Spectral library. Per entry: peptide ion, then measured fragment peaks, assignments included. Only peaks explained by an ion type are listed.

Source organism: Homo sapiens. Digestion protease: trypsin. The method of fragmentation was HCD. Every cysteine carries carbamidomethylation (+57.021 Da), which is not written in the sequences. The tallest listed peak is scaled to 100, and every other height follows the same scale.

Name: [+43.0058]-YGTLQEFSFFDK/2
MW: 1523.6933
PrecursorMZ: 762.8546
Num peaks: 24
120.081 90 immonium F
129.103 56 y1-H2O
130.086 23 y1-NH3
136.076 100 immonium Y
147.113 47 y1
179.081 79 a1
197.129 20 internal TL-H2O
207.077 19 b1
215.139 26 internal TL
235.107 14 internal FS
262.140 20 y2
264.098 20 b2
347.136 81 b3-H2O
365.145 20 b3
409.209 22 y3
460.220 17 y7^2+
643.307 46 y5
790.374 48 y6
919.417 69 y7
1030.456 52 y8-NH3
1047.474 59 y8
1160.551 26 y9
1318.616 24 y11
1319.624 25 y11 isotope
Estimated confidence: near certain

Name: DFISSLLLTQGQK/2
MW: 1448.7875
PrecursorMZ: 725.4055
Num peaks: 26
101.071 14 immonium Q
120.081 100 immonium F
129.102 29 y1-H2O
130.087 9 y1-NH3
147.113 32 y1
186.088 5 internal QG
227.175 5 internal LL
230.113 5 internal TQ
235.107 76 a2
263.102 76 b2
332.194 23 y3
348.191 5 a3
376.189 31 b3
443.224 7 y4-NH3
445.208 7 b4-H2O
460.252 9 y4
463.219 6 b4
561.296 48 y5
645.329 5 b6-H2O
674.383 51 y6
787.468 59 y7
900.547 18 y8
970.547 6 y9-NH3
987.592 32 y9
1074.622 87 y10
1187.699 9 y11
Estimated confidence: near certain

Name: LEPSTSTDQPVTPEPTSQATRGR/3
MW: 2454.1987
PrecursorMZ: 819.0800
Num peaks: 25
102.056 7 immonium E
157.097 5 internal PS-CO
185.093 8 internal PS
200.103 2 internal QA
215.139 26 a2
243.134 20 b2
268.129 9 internal PST-H2O
286.140 2 internal PST
487.262 9 y9^2+
589.247 6 internal PSTSTD
600.310 12 y11^2+
650.834 6 y12^2+
700.369 2 y13^2+
738.365 100 y21^3+
740.381 2 y14-NH3^2+
748.895 48 y14^2+
804.412 9 y15-NH3^2+
812.924 26 y15^2+
870.439 16 y16^2+
920.960 14 y17^2+
964.478 25 y18^2+
1015.004 15 y19^2+
1058.520 18 y20^2+
1107.045 56 y21^2+
1163.053 2 y22-NH3^2+
Estimated confidence: very likely